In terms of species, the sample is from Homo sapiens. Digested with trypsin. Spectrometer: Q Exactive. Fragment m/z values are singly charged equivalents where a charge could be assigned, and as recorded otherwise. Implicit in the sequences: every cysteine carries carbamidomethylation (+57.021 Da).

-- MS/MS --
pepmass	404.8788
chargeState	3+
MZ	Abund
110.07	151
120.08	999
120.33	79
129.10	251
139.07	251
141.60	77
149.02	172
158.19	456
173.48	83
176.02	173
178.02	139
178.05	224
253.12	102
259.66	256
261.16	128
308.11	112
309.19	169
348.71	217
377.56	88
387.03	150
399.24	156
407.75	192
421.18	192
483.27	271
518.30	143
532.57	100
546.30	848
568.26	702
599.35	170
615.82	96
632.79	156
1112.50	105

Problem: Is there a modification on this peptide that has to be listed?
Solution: No, none to report.

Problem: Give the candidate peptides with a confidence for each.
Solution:
1. LREFVFCNK [confident, 99%]

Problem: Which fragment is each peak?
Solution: 120.08 imm. F; 129.10 y1-H2O; 261.16 y2; 308.11 FC internal; 399.24 b3; 421.18 y3; 546.30 b4; 568.26 y4

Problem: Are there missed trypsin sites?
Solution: The missed-cleavage count is 1, with no cut after R2.

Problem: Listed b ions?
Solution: b3 and b4.

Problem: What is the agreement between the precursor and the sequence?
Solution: Referenced to the computed m/z of 404.8780, the error is +2.0 ppm.

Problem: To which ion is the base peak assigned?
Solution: The identity of the m/z 120.08 peak is imm. F: the immonium ion of phenylalanine.